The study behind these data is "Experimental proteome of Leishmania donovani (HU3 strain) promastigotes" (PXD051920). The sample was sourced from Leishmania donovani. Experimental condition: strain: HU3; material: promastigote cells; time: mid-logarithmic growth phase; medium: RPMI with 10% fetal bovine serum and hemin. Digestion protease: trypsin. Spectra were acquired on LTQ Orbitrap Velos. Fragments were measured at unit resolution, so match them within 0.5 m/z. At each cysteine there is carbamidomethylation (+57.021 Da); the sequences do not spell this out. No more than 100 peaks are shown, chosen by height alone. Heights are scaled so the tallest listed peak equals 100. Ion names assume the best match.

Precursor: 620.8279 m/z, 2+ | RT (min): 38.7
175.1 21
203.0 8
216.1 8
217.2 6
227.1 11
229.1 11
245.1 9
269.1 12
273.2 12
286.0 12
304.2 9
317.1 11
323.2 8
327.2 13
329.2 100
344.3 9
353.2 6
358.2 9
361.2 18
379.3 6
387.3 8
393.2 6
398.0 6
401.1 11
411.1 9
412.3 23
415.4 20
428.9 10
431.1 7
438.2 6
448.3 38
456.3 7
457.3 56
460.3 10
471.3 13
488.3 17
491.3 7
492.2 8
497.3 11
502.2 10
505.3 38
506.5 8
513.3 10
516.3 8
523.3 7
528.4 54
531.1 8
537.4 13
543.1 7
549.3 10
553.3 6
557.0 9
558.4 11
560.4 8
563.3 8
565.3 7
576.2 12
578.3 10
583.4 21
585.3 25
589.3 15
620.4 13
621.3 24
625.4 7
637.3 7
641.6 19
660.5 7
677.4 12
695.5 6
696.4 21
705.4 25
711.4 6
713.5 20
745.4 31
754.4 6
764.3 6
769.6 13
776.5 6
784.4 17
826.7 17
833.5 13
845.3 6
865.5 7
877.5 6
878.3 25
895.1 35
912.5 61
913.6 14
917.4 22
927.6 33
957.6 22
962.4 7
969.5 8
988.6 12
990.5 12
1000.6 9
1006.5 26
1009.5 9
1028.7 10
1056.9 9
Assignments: 175.1 y(1), 329.2 y(3), 457.3 y(4), 528.4 y(5), 641.6 y(6), 769.6 y(7), 826.7 y(8), 927.6 y(9), 557.0 y(11)^2, 415.4 b(5), 713.5 b(8), 784.4 b(9), 912.5 b(10), 1009.5 b(11), 695.5 b(8)-18, 696.4 b(8)-17, 387.3 a(5), 583.4 b(7)-17 or y(12)-18^2, 913.6 b(10)+i
Matches:
* GANATGQLAQPGR: 99%
Chemical formula: C50H85N19O18; Error: +7.4 ppm; Backbone bonds with an ion: 10 of 12; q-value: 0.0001; Source protein: Endonuclease/Exonuclease/phosphatase family protein (CGC20_23340, A0A504YA06); Protein positions: 349-361; Species: Leishmania donovani; Measured neutral mass: 1239.641 Da; Order taken from the database: G1-A2, N3-A4